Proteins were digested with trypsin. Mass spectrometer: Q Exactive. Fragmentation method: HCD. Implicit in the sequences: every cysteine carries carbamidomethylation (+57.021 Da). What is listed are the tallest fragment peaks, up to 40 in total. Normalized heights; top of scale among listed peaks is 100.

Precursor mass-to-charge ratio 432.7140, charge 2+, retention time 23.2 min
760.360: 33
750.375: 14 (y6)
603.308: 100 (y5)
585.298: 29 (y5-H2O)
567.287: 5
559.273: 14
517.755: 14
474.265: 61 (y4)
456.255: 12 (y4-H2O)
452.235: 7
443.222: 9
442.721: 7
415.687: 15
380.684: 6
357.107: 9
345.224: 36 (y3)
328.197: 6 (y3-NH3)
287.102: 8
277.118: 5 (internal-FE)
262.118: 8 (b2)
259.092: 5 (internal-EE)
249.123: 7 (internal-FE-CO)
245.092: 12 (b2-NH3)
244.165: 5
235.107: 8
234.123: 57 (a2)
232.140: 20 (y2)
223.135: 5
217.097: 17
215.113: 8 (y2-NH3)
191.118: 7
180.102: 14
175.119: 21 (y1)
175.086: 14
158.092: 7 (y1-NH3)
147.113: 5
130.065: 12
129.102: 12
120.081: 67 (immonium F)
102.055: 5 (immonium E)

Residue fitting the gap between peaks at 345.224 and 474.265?
Here the gap is 129.041, a match for glutamate (E) with its residue mass of 129.043.

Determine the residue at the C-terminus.
Arginine, symbol R.

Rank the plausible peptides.
1) NFEELGR: near certain, 99%

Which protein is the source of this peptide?
Carotenoid-cleaving dioxygenase, mitochondrial (BCO2, Q9BYV7), residues 555 to 561.

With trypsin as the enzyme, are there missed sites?
Missed cleavages: none.

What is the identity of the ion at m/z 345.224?
The ion observed at m/z 345.224 is y3. It represents the last 3 residues (LGR), charge 1+.

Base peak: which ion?
What appears at m/z 603.308 is y5, namely the last 5 residues (EELGR), charge 1+.